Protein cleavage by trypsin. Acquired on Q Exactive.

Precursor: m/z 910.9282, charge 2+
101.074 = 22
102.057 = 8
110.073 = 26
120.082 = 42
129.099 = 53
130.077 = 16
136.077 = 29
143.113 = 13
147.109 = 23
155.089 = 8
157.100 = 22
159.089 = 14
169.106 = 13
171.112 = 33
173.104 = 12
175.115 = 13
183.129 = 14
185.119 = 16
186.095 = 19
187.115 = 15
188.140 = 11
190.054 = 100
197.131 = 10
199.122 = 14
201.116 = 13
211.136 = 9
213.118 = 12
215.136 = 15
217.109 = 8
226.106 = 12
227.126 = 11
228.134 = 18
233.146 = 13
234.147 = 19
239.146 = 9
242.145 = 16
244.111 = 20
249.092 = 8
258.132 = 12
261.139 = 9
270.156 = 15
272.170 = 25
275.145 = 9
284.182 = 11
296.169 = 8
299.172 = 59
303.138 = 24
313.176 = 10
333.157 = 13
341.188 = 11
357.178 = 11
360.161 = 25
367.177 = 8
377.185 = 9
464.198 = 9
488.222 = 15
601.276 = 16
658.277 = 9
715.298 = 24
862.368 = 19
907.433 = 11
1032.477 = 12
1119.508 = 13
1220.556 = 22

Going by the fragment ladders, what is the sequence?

The precursor at m/z 910.9282 with charge 2+ has a neutral mass of 1819.842 Da.

y series read C-terminus first; origin at water plus a proton (19.018):
y2 234.147: +215.129 = a gap that fits K + S (order open)
y4 464.198: +230.051 = maybe D + D
y6 658.277: +194.079 = a gap that fits G + H (order open)
y7 715.298: +57.021 = G
y8 862.368: +147.070 = F
y10 1032.477: +170.109 = a gap that fits A + V, or G + L/I (order open)
y11 1119.508: +87.031 = S
y12 1220.556: +101.048 = T
From the last y ion to the intact peptide (MH+): 600.29 = an unread stretch

b series, read from the N-terminus, starting from a proton (1.007):
b1 190.054: +189.047 = M(+15.99) with the terminal +42.01
b2 303.138: +113.084 = L/I
b3 360.161: +57.023 = G
b4 488.222: +128.061 = Q

b 488.222 plus y 1220.556 differs from the neutral mass plus two protons by 113.08 = L/I

So far the sequence reads [Acetyl]-M[Oxidation]LGQLTS(170.109 Da)FG(194.079 Da)(230.051 Da)(215.129 Da), with masses in place of the unread parts. L = Leu or Ile.

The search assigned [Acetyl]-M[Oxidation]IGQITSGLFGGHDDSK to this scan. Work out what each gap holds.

- GL: calculated 170.106, observed 170.109
- GH: calculated 194.080, observed 194.079
- DD: calculated 230.054, observed 230.051
- SK: calculated 215.127, observed 215.129
Its calculated mass is 1819.841 Da, and the precursor gives 1819.842.

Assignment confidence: secure, 99%
Matched peaks: 110.073 imm H; 120.082 imm F; 190.054 b1+; 234.147 y2+; 275.145 a2+; 299.172 internal IGQ; 303.138 b2+; 360.161 b3+; 464.198 y4+; 488.222 b4+; 658.277 y6+; 715.298 y7+; 862.368 y8+; 1032.477 y10+; 1119.508 y11+; 1220.556 y12+